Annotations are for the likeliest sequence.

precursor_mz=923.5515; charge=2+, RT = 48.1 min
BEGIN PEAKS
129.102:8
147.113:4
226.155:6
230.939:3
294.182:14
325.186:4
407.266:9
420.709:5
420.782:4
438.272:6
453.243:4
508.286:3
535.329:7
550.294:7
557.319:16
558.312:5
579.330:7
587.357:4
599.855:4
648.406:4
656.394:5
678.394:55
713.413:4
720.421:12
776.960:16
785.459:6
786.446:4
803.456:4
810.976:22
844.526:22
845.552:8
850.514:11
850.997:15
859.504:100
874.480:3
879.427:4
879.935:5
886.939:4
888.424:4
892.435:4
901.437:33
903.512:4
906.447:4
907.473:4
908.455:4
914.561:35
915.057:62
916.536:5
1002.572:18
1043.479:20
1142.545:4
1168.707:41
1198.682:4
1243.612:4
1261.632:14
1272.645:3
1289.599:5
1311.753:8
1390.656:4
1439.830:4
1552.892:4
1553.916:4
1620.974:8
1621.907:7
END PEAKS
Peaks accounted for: y1-H2O+ at 129.102 | y1+ at 147.113 | b2+ at 226.155 | y2+ at 294.182 | internal VPQ at 325.186 | y3+ at 407.266 | internal PVIQ at 438.272 | internal PGQAV at 453.243 | b5+ at 508.286 | y4+ at 535.329 | internal PPGQAV at 550.294 | b6+ at 579.330 | b12++ at 599.855 | y5+ at 648.406 | b13++ at 656.394 | b7+ at 678.394 | b14++ at 720.421 | b15++ at 776.960 | y15++ at 810.976 | y7+ at 844.526 | b16++ at 850.514 | y16-NH3++ at 850.997 | y16++ at 859.504 | b9+ at 903.512 | parent-H2O++ at 914.561 | parent-H2O++ isotope at 915.057 | b10+ at 1002.572 | y10+ at 1168.707 | b12+ at 1198.682 | b13+ at 1311.753 | b14+ at 1439.830 | b15+ at 1552.892 | y15+ at 1620.974
Call: KPPGQAVPQVPVIQLFK (confidence 0.99)
Theoretical neutral mass: 1845.0876 Da
Precursor mass error: +0.4 ppm
Bonds covered: 12 of 16
Measured neutral mass: 1845.088 Da
Order taken from the database: P3-Q5, P8-Q9, P11-V12

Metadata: Recorded for this sample: run type: standard. MS/MS fragmentation: HCD. Material: synthetic peptides.